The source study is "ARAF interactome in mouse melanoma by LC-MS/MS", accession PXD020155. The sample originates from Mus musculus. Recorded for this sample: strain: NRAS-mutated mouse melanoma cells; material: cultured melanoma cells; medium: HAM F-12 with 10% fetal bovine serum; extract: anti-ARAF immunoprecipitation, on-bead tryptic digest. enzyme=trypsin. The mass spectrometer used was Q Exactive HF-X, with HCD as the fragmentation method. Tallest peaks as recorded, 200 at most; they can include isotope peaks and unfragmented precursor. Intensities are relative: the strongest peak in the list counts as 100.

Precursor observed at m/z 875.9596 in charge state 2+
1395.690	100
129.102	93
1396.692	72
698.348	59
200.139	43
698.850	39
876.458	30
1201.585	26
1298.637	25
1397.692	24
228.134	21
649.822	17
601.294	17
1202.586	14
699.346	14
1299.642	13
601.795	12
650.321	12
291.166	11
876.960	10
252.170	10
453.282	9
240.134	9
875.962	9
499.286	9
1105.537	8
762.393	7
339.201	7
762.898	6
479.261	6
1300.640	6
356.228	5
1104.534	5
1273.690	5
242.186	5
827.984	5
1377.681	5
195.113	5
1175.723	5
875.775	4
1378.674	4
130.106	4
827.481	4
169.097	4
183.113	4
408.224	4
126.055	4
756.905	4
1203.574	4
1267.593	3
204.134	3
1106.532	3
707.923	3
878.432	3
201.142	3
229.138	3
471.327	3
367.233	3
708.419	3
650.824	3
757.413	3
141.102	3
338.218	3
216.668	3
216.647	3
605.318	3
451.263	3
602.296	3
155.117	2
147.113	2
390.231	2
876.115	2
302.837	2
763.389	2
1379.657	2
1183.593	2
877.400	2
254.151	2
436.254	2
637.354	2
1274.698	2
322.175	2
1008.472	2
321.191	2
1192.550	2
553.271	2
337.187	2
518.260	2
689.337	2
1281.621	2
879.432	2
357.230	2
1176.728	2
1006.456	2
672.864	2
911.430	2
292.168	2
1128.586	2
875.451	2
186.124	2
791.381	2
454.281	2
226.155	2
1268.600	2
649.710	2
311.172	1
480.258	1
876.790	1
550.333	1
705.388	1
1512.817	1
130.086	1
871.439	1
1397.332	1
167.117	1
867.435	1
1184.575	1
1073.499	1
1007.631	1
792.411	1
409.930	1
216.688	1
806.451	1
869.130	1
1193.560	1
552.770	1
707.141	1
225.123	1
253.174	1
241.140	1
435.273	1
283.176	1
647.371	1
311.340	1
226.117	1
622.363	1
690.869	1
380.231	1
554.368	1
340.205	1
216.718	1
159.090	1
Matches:
1. NLKPPPPESWNTVSGK [99%]
Mods: none | Formula: C79H123N21O24 | Calculated mass: 1749.9050 Da | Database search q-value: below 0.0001 | From protein: OTU domain-containing protein 4 (Otud4, B2RRE7) | Residues: 327-342 | Taxon: Mus musculus | Measured neutral mass: 1749.905 Da
Matched peaks:
147.11,y1
204.13,y2
291.17,y3
390.23,y4
605.32,y6
878.43,y8
1104.53,y10
552.77,y10(2+)
1201.59,y11
601.29,y11(2+)
1298.64,y12
649.82,y12(2+)
1395.69,y13
698.35,y13(2+)
762.39,y14(2+)
228.13,b2
356.23,b3
453.28,b4
550.33,b5
129.10,y1-H2O
130.09,y1-NH3
186.12,y2-H2O
1281.62,y12-NH3
1377.68,y13-H2O
689.34,y13-H2O(2+)
338.22,b3-H2O
339.20,b3-NH3
435.27,b4-H2O
436.25,b4-NH3
1128.59,b10-H2O
200.14,a2
875.96,precursor(2+)
167.12,internal PP-CO
195.11,internal PP
226.16,internal KP
242.19,internal LK
292.17,internal PPP
518.26,internal PPPPE
159.09,Imm-W
130.11,y1-H2O isotope
201.14,a2 isotope
229.14,b2 isotope
340.21,b3-NH3 isotope
357.23,b3 isotope
454.28,b4 isotope
601.80,y11(2+) isotope
602.30,y11(2+) 2nd isotope
650.32,y12(2+) isotope
650.82,y12(2+) 2nd isotope
698.85,y13(2+) isotope
699.35,y13(2+) 2nd isotope
762.90,y14(2+) isotope
879.43,y8 isotope
1202.59,y11 isotope
1299.64,y12 isotope
1300.64,y12 2nd isotope
1378.67,y13-H2O isotope
1396.69,y13 isotope
1397.69,y13 2nd isotope